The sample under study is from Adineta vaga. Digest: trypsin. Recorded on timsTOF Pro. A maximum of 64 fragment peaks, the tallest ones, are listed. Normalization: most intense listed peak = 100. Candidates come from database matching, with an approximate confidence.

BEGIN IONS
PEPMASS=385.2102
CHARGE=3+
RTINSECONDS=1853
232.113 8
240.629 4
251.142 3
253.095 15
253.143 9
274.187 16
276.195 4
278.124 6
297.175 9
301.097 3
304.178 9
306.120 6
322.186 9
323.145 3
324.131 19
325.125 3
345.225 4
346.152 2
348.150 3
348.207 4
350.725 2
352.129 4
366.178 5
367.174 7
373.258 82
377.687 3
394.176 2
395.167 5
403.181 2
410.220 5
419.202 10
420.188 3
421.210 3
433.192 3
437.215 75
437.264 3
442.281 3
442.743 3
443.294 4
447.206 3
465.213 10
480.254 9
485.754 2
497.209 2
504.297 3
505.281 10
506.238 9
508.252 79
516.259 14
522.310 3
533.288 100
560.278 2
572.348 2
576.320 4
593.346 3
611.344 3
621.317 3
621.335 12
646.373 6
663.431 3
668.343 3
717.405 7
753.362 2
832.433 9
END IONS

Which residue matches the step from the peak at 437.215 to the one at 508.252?
With a residue mass of 71.037, alanine (A) matches the gap of 71.037.

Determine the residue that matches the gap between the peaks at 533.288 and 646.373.
The step is 113.085; leucine or isoleucine (L/I) has residue mass 113.084 and matches it.

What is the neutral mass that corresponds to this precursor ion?
With 1.00728 as the proton mass, (m/z − 1.00728) × 3 = 1152.609 Da.

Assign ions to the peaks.
533.288,y_4
373.258,y_3
508.252,b_5
437.215,b_4
324.131,int(HDA)
274.187,y_2
253.095,int(HD)
516.259,y_4-NH3
621.335,b_6
419.202,b_4-H2O
322.186,b_3
304.178,b_3-H2O
832.433,y_7
480.254,a_5
717.405,y_6
646.373,y_5
366.178,int(LHD)

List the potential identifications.
ALHDALC(cam)VVR
ID confidence: 99%

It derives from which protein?
T-complex protein 1 subunit epsilon (EDS130_LOCUS15991, A0A814IEB8, Adineta ricciae), residues 448 to 457 (not unique: other genes encoding it, 8).